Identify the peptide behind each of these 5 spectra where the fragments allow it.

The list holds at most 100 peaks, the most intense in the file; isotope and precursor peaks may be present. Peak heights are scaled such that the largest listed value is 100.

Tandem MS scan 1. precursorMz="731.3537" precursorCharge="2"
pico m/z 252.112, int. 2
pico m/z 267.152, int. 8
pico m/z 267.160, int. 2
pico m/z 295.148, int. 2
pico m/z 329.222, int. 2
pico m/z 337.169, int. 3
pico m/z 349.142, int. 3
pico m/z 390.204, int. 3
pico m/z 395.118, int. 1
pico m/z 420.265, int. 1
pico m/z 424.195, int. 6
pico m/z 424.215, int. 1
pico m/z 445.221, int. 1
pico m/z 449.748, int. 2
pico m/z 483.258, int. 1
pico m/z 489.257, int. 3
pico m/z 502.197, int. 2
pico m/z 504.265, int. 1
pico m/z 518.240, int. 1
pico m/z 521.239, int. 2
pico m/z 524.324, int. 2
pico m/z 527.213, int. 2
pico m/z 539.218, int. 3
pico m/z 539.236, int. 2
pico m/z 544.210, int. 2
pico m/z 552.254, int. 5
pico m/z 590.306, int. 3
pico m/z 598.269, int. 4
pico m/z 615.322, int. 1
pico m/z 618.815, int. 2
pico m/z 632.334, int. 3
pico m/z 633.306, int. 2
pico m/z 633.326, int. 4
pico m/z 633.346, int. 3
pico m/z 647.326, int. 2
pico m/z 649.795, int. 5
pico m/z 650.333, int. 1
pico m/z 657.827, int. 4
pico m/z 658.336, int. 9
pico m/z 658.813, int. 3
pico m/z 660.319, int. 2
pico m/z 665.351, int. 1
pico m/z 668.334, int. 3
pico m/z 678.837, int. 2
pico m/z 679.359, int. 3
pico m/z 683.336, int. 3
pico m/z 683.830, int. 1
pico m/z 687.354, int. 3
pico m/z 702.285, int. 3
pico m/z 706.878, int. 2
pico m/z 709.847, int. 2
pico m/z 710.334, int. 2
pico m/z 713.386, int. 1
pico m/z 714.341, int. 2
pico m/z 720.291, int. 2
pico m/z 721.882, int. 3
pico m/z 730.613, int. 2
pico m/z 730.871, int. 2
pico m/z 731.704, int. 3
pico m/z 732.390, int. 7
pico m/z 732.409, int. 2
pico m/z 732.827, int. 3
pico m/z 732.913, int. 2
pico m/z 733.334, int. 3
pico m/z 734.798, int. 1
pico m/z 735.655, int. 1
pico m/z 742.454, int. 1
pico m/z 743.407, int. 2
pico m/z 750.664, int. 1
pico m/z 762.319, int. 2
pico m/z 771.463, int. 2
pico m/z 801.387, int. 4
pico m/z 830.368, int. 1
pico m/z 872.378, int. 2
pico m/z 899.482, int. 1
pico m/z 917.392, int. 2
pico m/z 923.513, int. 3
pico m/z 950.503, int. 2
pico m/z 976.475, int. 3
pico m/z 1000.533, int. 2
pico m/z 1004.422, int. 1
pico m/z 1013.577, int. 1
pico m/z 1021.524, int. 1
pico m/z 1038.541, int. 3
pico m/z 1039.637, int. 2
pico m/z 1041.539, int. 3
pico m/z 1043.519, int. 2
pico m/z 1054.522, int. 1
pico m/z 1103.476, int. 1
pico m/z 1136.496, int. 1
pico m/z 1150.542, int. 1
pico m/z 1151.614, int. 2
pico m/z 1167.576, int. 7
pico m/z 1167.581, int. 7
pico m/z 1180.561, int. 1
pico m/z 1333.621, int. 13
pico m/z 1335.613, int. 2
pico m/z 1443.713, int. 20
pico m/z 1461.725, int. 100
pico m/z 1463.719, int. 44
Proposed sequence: FFEDYKKNENK - 90%
Formula: C67H96N16O21 | Precursor neutral mass: 1460.693 Da | Order not fixed by the main ion series: K7-N8, E9-K11
Ion assignments: a2 at 267.152 | b2 at 295.148 | y3 at 390.204 | b3 at 424.195 | b4 at 539.218 | y5-NH3 at 615.322 | y5 at 632.334 | b10-NH3²⁺ at 649.795 | y10²⁺ at 657.827 | b5 at 702.285 | y6-NH3 at 743.407 | b6 at 830.368 | y7 at 923.513 | y8-NH3 at 1021.524 | y8 at 1038.541 | b8-H2O at 1054.522 | y9-NH3 at 1150.542 | y9 at 1167.576 | precursor at 1461.725

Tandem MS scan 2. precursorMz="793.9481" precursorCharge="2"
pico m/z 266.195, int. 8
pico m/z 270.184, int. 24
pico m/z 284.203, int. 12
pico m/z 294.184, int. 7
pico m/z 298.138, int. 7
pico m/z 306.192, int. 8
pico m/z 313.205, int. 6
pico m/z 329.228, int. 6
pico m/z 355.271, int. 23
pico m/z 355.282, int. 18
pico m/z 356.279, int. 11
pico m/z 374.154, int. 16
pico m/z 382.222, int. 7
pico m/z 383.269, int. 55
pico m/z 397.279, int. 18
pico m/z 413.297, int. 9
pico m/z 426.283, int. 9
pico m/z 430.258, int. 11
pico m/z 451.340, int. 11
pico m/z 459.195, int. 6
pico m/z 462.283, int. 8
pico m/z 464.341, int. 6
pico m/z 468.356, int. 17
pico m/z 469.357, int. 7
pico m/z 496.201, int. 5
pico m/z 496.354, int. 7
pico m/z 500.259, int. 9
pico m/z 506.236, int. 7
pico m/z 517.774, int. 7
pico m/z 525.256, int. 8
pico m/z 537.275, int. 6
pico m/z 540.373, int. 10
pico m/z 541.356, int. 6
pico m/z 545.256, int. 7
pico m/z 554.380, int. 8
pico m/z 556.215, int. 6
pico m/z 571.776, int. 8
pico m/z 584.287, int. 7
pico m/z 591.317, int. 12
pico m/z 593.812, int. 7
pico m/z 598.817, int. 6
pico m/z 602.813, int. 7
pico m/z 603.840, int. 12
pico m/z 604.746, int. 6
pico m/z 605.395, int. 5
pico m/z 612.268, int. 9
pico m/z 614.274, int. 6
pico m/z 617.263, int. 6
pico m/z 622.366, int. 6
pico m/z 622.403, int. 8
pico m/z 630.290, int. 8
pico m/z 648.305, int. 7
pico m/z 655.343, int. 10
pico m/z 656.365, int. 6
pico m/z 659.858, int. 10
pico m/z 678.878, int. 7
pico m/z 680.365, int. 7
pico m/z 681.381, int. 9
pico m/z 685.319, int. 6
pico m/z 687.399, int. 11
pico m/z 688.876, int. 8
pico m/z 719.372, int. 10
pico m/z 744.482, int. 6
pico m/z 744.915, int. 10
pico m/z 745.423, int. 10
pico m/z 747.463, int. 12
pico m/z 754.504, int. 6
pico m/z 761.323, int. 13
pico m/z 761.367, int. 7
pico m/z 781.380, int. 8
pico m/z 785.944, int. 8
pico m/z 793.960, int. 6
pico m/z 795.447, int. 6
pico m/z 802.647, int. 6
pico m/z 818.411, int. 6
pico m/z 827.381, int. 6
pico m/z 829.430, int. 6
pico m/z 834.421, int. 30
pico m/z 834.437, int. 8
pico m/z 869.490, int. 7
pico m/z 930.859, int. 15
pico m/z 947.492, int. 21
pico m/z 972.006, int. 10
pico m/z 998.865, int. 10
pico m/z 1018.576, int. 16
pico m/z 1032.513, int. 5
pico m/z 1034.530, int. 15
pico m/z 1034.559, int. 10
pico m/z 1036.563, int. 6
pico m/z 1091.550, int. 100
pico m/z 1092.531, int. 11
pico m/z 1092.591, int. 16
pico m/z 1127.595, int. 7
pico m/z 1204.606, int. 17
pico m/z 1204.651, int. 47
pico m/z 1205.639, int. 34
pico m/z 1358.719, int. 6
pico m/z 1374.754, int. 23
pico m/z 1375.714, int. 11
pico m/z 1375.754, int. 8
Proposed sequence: VIGIIGSIDQEMLAK - 99%
Formula: C70H123N17O22S | Precursor neutral mass: 1585.882 Da | Order not fixed by the main ion series: V1-I2, M12-K15
Ion assignments: b3 at 270.184 | a4 at 355.271 | b4 at 383.269 | y4 at 462.283 | a5 at 468.356 | a5 M+1 at 469.357 | b5 at 496.354 | y9²⁺ at 517.774 | y10-H2O²⁺ at 537.275 | y5 at 591.317 | y11-H2O²⁺ at 593.812 | y11²⁺ at 602.813 | b7-H2O at 622.403 | y13-H2O²⁺ at 678.878 | y6 at 719.372 | y7 at 834.421 | y8 at 947.492 | y9 at 1034.530 | y10 at 1091.550 | y11 at 1204.606 | y13 at 1374.754 | y13 M+1 at 1375.754

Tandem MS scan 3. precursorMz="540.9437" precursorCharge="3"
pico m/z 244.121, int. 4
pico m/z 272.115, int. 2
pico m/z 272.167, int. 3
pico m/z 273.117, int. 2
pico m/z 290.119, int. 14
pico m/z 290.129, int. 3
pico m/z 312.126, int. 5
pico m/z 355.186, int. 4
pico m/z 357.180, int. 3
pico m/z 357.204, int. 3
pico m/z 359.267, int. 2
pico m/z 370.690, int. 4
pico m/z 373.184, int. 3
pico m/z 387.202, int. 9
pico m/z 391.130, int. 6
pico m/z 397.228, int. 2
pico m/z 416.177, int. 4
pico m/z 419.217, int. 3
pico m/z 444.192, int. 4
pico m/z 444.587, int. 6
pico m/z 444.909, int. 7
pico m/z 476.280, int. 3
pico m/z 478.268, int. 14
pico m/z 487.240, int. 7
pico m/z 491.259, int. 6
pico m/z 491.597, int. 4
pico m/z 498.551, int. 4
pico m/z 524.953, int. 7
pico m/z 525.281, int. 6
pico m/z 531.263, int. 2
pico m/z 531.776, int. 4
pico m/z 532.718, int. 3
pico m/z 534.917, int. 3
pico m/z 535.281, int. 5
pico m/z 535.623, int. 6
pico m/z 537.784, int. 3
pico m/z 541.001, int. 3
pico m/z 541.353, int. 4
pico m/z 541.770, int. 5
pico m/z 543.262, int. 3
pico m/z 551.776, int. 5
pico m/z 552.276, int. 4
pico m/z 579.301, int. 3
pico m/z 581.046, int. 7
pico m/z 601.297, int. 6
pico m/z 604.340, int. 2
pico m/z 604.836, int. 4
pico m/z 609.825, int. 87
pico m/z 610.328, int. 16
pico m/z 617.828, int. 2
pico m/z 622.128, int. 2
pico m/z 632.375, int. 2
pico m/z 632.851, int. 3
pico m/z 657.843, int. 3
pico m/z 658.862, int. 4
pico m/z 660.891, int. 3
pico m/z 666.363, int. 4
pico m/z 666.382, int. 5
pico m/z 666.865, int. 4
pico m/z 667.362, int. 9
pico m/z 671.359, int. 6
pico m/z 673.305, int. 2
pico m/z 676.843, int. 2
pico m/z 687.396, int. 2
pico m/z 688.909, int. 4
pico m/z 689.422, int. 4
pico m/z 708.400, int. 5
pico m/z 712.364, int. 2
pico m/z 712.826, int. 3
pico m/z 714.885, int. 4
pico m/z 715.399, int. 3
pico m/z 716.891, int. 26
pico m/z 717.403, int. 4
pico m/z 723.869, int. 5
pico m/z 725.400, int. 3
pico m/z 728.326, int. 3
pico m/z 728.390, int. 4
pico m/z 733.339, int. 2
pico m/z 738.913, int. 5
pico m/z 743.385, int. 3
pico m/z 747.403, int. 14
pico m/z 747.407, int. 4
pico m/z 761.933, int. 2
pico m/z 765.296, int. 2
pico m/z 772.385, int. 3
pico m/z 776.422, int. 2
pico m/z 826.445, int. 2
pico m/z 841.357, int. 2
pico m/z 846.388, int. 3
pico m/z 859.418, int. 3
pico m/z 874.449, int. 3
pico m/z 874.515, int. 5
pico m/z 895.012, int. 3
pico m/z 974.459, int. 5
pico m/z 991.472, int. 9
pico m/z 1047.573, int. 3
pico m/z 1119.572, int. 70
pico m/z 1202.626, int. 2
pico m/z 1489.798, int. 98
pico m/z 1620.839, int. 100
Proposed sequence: MGTLVKEDFGRPDR - 99%
Formula: C69H113N21O22S | Precursor neutral mass: 1619.809 Da | Order not fixed by the main ion series: E7-D8, F9-R11, P12-D13
Ion assignments: b3-H2O at 272.115 | internal-GTL at 272.167 | b3 at 290.119 | y3 at 387.202 | y8-H2O²⁺ at 487.240 | b10-NH3²⁺ at 531.263 | precursor-NH3³⁺ at 535.281 | y9-NH3²⁺ at 551.776 | y9-NH3²⁺ M+1 at 552.276 | y10²⁺ at 609.825 | y10²⁺ M+1 at 610.328 | b11²⁺ at 617.828 | b12-NH3²⁺ at 657.843 | y11²⁺ at 666.363 | y11²⁺ M+1 at 666.865 | y12²⁺ at 716.891 | b13²⁺ at 723.869 | y6 at 747.403 | b8 at 874.449 | y8-NH3 at 974.459 | y8 at 991.472 | y9 at 1119.572 | y13 at 1489.798 | precursor at 1620.839

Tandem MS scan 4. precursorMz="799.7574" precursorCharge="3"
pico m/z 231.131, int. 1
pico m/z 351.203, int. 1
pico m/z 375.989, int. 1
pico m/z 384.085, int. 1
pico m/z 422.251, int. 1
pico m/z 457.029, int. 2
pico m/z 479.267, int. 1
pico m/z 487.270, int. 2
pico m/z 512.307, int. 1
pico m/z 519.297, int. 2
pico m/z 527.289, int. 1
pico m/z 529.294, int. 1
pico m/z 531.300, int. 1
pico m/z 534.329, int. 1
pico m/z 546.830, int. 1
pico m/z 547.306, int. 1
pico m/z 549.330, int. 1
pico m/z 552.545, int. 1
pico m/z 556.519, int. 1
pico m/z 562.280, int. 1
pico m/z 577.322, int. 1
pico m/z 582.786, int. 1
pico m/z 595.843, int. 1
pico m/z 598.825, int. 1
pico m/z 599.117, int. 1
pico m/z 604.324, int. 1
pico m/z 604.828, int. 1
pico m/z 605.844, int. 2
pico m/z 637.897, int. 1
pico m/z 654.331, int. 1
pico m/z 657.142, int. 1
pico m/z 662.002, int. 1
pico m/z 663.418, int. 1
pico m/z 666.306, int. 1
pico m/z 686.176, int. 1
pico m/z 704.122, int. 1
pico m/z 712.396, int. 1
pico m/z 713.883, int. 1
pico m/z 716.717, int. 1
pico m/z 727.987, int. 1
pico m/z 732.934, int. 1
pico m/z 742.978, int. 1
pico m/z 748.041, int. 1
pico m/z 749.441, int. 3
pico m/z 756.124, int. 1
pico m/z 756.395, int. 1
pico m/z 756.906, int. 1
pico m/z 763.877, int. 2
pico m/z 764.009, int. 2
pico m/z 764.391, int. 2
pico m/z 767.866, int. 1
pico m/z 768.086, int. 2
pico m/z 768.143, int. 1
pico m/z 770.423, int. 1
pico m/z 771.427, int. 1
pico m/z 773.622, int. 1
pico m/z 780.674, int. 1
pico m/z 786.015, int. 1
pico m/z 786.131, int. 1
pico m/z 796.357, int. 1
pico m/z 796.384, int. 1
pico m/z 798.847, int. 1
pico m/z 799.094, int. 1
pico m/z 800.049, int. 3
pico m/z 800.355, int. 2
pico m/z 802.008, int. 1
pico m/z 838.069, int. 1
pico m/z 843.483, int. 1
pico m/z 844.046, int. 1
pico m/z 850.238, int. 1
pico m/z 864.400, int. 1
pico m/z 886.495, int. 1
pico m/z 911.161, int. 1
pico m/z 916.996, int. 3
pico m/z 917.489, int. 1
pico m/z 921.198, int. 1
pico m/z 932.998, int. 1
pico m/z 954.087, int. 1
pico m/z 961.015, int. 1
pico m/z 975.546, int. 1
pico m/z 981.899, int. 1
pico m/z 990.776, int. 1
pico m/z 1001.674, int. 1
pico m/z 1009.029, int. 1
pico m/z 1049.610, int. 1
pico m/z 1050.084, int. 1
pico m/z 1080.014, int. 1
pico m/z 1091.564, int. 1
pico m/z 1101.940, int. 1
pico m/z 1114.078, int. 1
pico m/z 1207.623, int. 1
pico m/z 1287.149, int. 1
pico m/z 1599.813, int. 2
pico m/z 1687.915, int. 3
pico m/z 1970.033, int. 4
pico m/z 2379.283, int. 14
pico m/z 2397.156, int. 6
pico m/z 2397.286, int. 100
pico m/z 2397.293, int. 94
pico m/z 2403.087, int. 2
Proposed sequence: EAVKHFGPAPGVPHSHSKPYVR - 60%
Precursor neutral mass: 2396.250 Da
Ion assignments: y8²⁺ at 487.270 | b5-H2O at 547.306 | y10²⁺ at 604.324 | y10²⁺ M+1 at 604.828 | b6 at 712.396 | y6 at 749.441 | b15²⁺ at 756.395 | y7 at 886.495 | y17²⁺ at 916.996 | b11 at 1091.564 | y10 at 1207.623 | y18 at 1970.033 | precursor at 2397.286

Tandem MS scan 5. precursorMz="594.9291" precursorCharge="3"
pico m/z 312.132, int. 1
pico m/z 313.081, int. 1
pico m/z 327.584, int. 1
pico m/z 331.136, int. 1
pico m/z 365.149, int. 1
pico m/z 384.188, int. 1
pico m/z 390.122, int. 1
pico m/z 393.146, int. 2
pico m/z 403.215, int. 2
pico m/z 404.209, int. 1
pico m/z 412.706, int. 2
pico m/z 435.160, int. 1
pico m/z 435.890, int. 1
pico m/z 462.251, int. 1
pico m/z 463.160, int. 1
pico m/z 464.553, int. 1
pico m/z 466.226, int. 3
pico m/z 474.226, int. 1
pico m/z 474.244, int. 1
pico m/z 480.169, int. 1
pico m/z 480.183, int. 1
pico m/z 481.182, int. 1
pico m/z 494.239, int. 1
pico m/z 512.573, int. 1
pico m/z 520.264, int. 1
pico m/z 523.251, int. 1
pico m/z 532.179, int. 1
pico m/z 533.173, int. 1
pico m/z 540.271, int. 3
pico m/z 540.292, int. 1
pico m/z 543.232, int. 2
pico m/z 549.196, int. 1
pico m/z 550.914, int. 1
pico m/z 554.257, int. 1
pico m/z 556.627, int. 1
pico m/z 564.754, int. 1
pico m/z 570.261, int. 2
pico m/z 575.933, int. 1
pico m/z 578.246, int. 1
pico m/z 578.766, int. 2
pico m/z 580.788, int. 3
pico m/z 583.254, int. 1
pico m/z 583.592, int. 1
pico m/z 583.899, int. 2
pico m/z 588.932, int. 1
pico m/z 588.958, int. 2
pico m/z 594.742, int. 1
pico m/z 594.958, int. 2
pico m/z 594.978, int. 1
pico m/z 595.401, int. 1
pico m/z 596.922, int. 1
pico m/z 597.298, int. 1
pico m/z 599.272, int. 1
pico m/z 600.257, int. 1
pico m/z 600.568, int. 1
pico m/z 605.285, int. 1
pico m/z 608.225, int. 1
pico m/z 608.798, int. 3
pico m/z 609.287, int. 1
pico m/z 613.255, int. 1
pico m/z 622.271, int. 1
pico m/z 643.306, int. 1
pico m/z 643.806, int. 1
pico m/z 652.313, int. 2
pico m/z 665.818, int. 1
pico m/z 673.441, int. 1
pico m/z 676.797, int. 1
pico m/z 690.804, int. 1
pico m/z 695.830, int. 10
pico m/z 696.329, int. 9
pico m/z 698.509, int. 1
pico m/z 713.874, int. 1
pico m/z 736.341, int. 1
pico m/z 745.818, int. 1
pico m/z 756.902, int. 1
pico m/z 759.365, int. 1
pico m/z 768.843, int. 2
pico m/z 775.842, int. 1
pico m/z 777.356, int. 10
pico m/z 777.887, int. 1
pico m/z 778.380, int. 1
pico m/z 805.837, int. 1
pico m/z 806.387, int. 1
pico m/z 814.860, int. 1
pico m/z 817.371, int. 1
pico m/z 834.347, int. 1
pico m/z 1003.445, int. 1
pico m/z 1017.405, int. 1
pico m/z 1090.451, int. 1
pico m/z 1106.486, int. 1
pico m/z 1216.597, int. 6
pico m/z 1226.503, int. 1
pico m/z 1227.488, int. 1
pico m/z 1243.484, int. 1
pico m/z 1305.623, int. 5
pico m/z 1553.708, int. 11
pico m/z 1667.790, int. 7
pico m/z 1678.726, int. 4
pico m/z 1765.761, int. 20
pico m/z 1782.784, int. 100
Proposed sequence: DNYSSGPDRNHHGGNR - 90%
Formula: C70H103N29O27 | Precursor neutral mass: 1781.765 Da | Order not fixed by the main ion series: D1-N2, G6-D8, R9-H11, G13-R16
Ion assignments: a3 at 365.149 | b3 at 393.146 | y8²⁺ at 474.244 | b4 at 480.183 | y5 at 540.271 | b5-H2O at 549.196 | precursor-H2O³⁺ at 588.932 | y11²⁺ at 608.798 | b11²⁺ at 622.271 | y12-H2O²⁺ at 643.306 | y12-H2O²⁺ M+1 at 643.806 | y12²⁺ at 652.313 | b12²⁺ at 690.804 | y13²⁺ at 695.830 | y13²⁺ M+1 at 696.329 | y14-NH3²⁺ at 768.843 | y14²⁺ at 777.356 | b11-NH3 at 1226.503 | y14 at 1553.708 | precursor at 1782.784

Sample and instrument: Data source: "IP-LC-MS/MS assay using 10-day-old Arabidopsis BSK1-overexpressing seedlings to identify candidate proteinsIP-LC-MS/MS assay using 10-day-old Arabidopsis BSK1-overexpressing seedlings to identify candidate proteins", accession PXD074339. Sample from Arabidopsis thaliana. The sample: material: seedlings; time: 10 days; extract: anti-GFP immunoprecipitation. Enzymatic digestion was performed using trypsin. Spectra were recorded on timsTOF Pro using CID fragmentation.